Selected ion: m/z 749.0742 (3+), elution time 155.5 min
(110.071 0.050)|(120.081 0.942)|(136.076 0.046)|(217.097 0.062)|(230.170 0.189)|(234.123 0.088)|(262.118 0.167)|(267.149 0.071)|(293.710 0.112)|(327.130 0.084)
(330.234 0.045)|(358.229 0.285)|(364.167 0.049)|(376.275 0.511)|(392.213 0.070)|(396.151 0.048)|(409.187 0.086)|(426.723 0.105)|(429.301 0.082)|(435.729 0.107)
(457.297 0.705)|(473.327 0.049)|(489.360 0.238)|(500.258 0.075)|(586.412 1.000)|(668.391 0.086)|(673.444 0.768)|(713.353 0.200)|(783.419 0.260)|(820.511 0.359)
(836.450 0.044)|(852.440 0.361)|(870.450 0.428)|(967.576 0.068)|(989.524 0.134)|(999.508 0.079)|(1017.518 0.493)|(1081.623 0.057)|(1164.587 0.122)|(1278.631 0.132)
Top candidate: [+229.1629]-QVPNDSFFNFFSPLK[+229.1629]
Chance of being right: 0.99
Modifications: a TMT 6/10/11-plex tag on the N-terminus and a TMT 6/10/11-plex tag on K15 | Formula: C102[13C]8H159N21[15N]2O27 | Share of listed intensity explained: 89% | Cleavages seen: 13 of 14 | Source protein: Nucleosome assembly protein 1 like 4 (NAP1L4, A0ABI7W9H2) | Order not fixed by the main ion series: P3-N4
Fragment assignments: F immonium 120.081, intact tag 230.170, internal FN-CO 234.123, internal FN 262.118, y3(2+) 293.710, internal PND 327.130, a1 330.234, b1 358.229, y1 376.275, internal FFN 409.187, a2 429.301, b2 457.297, y2 489.360, y3 586.412, b4 668.391, y4 673.444, b5 783.419, y5 820.511, b6-H2O 852.440, b6 870.450, y6 967.576, a7 989.524, b7-H2O 999.508, b7 1017.518, y7 1081.623, b8 1164.587, b9 1278.631

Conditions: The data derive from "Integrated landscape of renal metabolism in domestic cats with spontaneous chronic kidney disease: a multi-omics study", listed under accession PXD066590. Species sampled: Felis catus. Experimental condition: material: kidney medulla. The peptides result from digestion with trypsin. Spectrometer: Orbitrap Fusion Lumos.